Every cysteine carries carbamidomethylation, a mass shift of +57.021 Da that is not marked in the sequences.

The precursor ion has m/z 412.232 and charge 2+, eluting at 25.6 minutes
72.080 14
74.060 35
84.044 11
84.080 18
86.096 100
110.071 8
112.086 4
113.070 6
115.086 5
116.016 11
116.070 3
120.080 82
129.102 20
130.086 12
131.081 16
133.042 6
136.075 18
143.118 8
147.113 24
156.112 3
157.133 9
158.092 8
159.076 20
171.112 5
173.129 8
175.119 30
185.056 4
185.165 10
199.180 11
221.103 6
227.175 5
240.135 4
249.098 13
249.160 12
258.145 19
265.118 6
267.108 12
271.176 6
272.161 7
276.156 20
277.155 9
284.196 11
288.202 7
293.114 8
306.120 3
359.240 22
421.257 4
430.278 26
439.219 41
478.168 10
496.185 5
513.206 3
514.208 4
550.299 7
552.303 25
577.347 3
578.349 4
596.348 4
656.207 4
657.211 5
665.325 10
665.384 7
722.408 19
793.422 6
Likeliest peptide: TGLIYEK (high, 99%)
Elemental formula: C38H62N8O12
Theoretical neutral mass: 822.4487 Da
Bond coverage: 6 of 6
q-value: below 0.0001
Species: Toxoplasma gondii
Residues the ladder does not order: none
Peak identities:
72.080 14 unknown
74.060 35 a1
84.044 11 imm E-H2O
84.080 18 imm K-NH3
86.096 100 imm L/I
110.071 8 unknown
112.086 4 unknown
113.070 6 unknown
115.086 5 unknown
116.016 11 unknown
116.070 3 unknown
120.080 82 unknown
129.102 20 y1-H2O
130.086 12 y1-NH3
131.081 16 a2
133.042 6 unknown
136.075 18 imm Y
143.118 8 int GL-CO
147.113 24 y1
156.112 3 unknown
157.133 9 unknown
158.092 8 unknown
159.076 20 b2
171.112 5 int GL
173.129 8 unknown
175.119 30 unknown
185.056 4 unknown
185.165 10 unknown
199.180 11 int LI-CO
221.103 6 unknown
227.175 5 int LI
240.135 4 unknown
249.098 13 unknown
249.160 12 int IY-CO
258.145 19 y2-H2O
265.118 6 int YE-CO
267.108 12 unknown
271.176 6 unknown
272.161 7 b3
276.156 20 y2
277.155 9 int IY
284.196 11 int GLI
288.202 7 unknown
293.114 8 int YE
306.120 3 unknown
359.240 22 unknown
421.257 4 unknown
430.278 26 unknown
439.219 41 y3
478.168 10 unknown
496.185 5 unknown
513.206 3 unknown
514.208 4 unknown
550.299 7 unknown
552.303 25 y4
577.347 3 unknown
578.349 4 unknown
596.348 4 unknown
656.207 4 unknown
657.211 5 unknown
665.325 10 unknown
665.384 7 y5
722.408 19 y6
793.422 6 unknown

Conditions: The sample analysed here came from Toxoplasma gondii ME49. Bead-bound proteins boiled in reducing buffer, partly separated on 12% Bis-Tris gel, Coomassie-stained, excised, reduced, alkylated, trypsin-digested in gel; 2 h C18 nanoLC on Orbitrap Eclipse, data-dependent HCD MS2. Sample details: strain: ME49; extract: in-gel tryptic digest. Proteolysis: trypsin. Instrument | Orbitrap Eclipse.